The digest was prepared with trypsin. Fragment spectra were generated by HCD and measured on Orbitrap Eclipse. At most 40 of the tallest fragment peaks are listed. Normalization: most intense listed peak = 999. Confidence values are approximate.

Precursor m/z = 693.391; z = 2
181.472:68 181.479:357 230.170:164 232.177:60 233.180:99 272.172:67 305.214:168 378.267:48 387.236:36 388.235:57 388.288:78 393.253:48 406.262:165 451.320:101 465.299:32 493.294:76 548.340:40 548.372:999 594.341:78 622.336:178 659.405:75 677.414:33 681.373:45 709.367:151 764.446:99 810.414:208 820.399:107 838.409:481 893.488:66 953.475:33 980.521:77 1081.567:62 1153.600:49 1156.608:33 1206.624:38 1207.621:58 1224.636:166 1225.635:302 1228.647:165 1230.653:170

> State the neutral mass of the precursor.
A neutral mass of 1384.767 Da follows from (m/z − 1.00728) × 2.

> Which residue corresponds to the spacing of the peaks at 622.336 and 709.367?
Difference 87.031, in line with serine (S) (residue mass 87.032).

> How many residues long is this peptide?
A total of 7 residues.

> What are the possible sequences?
(tmtpro)-TSESEPK(tmtpro)
Confidence: high, 99%
Alternatives: none in contention

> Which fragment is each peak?
305.214  cleaved tag
378.267  a1
406.262  b1
451.320  y1
465.299  a2
493.294  b2
548.372  y2
594.341  a3
622.336  b3
659.405  y3-H2O
677.414  y3
681.373  a4
709.367  b4
764.446  y4
810.414  a5
820.399  b5-H2O
838.409  b5
893.488  y5
980.521  y6

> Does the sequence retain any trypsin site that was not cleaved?
None present.

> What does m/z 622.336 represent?
The m/z 622.336 peak is b3, meaning the first 3 residues (TSE), charge 1+.

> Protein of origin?
TP53-binding protein 1 (Tp53bp1, P70399, Mus musculus), residues 492 to 498 (other genes whose proteins hold it: 1).

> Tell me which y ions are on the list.
y1, y2, y3, y4, y5 and y6.